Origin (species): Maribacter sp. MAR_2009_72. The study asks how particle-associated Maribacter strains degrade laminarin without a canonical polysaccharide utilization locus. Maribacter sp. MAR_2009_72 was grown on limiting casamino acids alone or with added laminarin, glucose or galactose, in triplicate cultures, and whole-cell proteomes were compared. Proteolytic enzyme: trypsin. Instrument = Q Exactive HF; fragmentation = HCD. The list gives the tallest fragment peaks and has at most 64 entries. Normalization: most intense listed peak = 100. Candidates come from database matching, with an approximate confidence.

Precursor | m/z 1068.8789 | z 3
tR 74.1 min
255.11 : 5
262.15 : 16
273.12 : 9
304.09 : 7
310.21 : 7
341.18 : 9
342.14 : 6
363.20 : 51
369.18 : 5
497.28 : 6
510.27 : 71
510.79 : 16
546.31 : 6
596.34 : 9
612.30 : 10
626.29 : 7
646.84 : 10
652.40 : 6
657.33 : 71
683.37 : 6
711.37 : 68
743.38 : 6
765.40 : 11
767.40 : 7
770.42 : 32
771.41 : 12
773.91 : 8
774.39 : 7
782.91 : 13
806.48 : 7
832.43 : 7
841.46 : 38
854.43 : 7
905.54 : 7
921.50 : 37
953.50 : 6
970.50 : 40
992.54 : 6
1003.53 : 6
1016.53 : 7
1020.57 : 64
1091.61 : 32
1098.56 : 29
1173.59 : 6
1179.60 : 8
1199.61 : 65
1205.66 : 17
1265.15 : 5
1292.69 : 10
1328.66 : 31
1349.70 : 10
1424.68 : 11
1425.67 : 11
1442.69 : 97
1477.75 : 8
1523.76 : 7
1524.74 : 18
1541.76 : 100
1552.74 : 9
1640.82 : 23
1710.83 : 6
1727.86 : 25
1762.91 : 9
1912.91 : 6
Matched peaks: y_2 +SR 262.15 | y_3 +T 363.20 | y_4 +F 510.27 | y_5 +F 657.33 | y_6 +L 770.42 | y_7 +A 841.46 | y_8 +E 970.50 | y_9 +Q 1098.56 | y_10 +T 1199.61 | y_11 +E 1328.66 | y_12 +N 1442.69 | y_13 +V 1541.76 | y_14 +V 1640.82 | y_15 +S 1727.86 | b_4 369.18 | b_5 +K 497.28 | b_6 +D 612.30 | b_7 +V 711.37 | b_9 +PL 921.50 | b_10 +V 1020.57 | b_10++ 510.79 | b_11 +A 1091.61 | b_11++ 546.31 | b_12 +N 1205.66 | b_13 +S 1292.69 | b_13++ 646.84 | b_14 +G 1349.70 | b_15 +Q 1477.75 | b_16++ +S 782.91 | b_17++ +V 832.43 | y_12-H2O 1424.68 | y_12-NH3 1425.67 | y_13-H2O 1523.76 | y_13-NH3 1524.74 | y_15-NH3 1710.83 | b_16-H2O++ 773.91 | b_16-NH3++ 774.39 | b_23-H2O++ 1173.59 | a_4 341.18 | a_7 683.37 | ANS-H2O internal 255.11 | ANS internal 273.12 | VPL internal 310.21
Assignment: DGPVKDVPLVANSGQSVVNETQEALFFTSR
Certainty: 0.99
Mods: none
Monoisotopic mass: 3203.6099 Da
Error: +1.6 ppm
Backbone bonds with an ion: 24 of 29
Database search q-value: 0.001
Stretches of unproven order: D1-V4, P8-L9, S29-R30